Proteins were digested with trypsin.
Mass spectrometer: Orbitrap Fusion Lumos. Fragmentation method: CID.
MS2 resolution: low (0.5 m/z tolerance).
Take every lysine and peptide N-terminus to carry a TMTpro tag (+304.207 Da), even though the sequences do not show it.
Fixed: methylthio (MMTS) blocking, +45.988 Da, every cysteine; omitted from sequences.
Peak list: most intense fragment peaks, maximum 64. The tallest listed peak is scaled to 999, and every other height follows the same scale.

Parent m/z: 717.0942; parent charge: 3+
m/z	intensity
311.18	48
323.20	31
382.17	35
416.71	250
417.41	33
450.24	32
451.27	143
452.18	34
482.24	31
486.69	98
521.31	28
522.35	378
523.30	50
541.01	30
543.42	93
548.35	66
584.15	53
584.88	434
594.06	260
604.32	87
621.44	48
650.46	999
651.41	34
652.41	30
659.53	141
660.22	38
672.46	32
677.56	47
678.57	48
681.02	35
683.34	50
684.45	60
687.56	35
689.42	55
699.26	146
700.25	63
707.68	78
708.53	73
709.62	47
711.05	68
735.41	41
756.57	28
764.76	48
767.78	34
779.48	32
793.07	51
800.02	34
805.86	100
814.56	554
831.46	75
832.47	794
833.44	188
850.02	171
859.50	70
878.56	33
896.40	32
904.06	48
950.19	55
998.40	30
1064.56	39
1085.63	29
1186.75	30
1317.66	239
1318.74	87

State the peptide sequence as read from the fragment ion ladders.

Neutral precursor mass: 2148.261 Da, from m/z 717.0942 at charge 3+.

From a start of water plus a proton (19.018), the y ions read from the C-terminal end:
y1 451.27: +432.25 = K(+304.21)
y2 522.35: +71.08 = A
y3 621.44: +99.09 = V
y ion 735.41: +113.97 = perhaps N, or G + G
y ion 832.47: +97.06 = P
y ion 1064.56: +232.09 = maybe M + T; order not shown
The gap from the last y ion to the whole peptide (MH+) is 1084.71, which corresponds to a gap that this step does not resolve

The b ions, taken from the N-terminus, build up from a proton (1.007):
b ion 859.50: +858.49 = a gap that this step does not resolve
b ion 1085.63: +226.13 = maybe E + P, or L/I + L/I; order not shown
b ion 1186.75: +101.12 = T
b ion 1317.66: +130.91 = M

From these steps alone: [858.49][226.13]TMP[113.97]VAK.

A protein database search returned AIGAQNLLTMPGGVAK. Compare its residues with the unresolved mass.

858.49 = [TMTpro]-AIGAQN (calculated 858.488)
226.13 = LL (calculated 226.168)
113.97 = GG (calculated 114.043)
The whole peptide comes to 2148.259 Da, against 2148.261 measured.

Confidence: 99%
Peaks accounted for:
y1 451.27
y2 522.35
y3 621.44
y3^2+ 311.18
y5 735.41
y6 832.47
y6^2+ 416.71
y7^2+ 482.24
y8 1064.56
b6 859.50
b7^2+ 486.69
b8 1085.63
b8^2+ 543.42
b9 1186.75
b9^2+ 594.06
b10 1317.66
b10^2+ 659.53
b14^2+ 814.56
b15^2+ 850.02
y3-NH3 604.32
b9-H2O^2+ 584.88
b10-H2O^2+ 650.46
b11-H2O^2+ or b11-NH3^2+ 699.26
b14-H2O^2+ or b14-NH3^2+ 805.86
y1 13C 452.18
y2 13C 523.30
y6 13C 833.44
b10 13C 1318.74